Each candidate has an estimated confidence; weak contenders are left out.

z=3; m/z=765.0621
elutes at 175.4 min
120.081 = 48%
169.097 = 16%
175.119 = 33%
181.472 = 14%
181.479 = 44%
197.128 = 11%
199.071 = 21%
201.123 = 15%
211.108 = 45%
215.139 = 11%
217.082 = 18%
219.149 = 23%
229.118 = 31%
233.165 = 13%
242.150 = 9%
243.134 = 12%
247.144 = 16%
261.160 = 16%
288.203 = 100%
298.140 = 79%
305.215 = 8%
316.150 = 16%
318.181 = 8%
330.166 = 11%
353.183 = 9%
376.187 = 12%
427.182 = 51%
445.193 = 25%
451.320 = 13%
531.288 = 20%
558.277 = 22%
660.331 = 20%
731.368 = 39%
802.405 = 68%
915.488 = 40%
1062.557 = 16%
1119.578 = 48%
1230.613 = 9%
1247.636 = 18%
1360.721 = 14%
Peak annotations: 120.08 (immonium F), 175.12 (y1), 199.07 (internal SE-H2O), 201.12 (a2), 211.11 (b2-H2O), 215.14 (internal EI-CO), 217.08 (internal SE), 219.15 (internal FV-CO), 229.12 (b2), 233.17 (internal IF-CO), 242.15 (internal LQ), 243.13 (internal EI), 247.14 (internal FV), 261.16 (internal IF), 288.20 (y2), 298.14 (b3-H2O), 316.15 (b3), 318.18 (internal GFL), 330.17 (internal SEI), 376.19 (internal FVE), 427.18 (b4-H2O), 445.19 (b4), 531.29 (y4), 558.28 (b5), 660.33 (y5), 731.37 (y6), 802.41 (y7), 915.49 (y8), 1062.56 (y9), 1119.58 (y10), 1230.61 (y11-NH3), 1247.64 (y11), 1360.72 (y12)
Peptide: [+42.0106]-SVSEIFVELQGFLAAEQDIR
Probability correct: 99%
Modifications: acetylation on the N-terminus
Calculated monoisotopic mass: 2292.1638 Da
Matched intensity: 89%
Bond coverage: 15 of 19
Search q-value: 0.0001
Precursor neutral mass: 2292.164 Da
Order not fixed by the main ion series: S1-V2, F6-E8, Q17-D18

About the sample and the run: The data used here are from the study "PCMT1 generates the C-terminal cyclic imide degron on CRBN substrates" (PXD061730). The study's record names Homo sapiens and Mus musculus. The peptides result from digestion with trypsin. Spectra were recorded on Orbitrap Eclipse using HCD fragmentation.